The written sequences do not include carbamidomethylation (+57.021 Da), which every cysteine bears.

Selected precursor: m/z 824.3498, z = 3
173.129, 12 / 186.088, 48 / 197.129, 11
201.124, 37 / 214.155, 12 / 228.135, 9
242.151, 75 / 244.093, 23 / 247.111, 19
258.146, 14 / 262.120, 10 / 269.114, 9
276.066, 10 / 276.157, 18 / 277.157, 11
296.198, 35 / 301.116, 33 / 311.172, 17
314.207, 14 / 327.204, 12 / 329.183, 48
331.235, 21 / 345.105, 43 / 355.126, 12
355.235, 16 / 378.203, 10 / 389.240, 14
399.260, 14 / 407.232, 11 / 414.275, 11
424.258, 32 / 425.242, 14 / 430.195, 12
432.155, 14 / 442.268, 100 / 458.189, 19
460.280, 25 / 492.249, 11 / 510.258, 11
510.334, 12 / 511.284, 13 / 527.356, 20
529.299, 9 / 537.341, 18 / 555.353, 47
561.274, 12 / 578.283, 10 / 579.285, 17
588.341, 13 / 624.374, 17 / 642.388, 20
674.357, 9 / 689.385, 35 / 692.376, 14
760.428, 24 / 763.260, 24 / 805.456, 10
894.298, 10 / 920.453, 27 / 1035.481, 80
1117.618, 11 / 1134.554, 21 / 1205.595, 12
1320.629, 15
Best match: NADM[Oxidation]AEDMQTDAIECATQALEK
Confidence: about even, 50%
Not ruled out: NADMAEDM[Oxidation]QTDAIECATQALEK - about even, 40%
Localization is not certain.
Source protein: Dynein light chain (NEMVEDRAFT_v1g236679, A7RVI5)
Taxon: Nematostella vectensis
Neutral mass: 2470.028 Da
Peak assignments, taking the likeliest candidate:
* 442.268 = y4-H2O+
* 186.088 = b2+
* 689.385 = y6+
* 301.116 = b3+
* 920.453 = y8+
* 460.280 = y4+
* 763.260 = b7+
* 760.428 = y7+
* 276.157 = y2+
* 258.146 = y2-H2O+
* 389.240 = y3+
* 588.341 = y5+
* 894.298 = b8+

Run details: Source organism: Nematostella vectensis. Proteins were cut into peptides with trypsin. These are HCD spectra acquired on Q Exactive.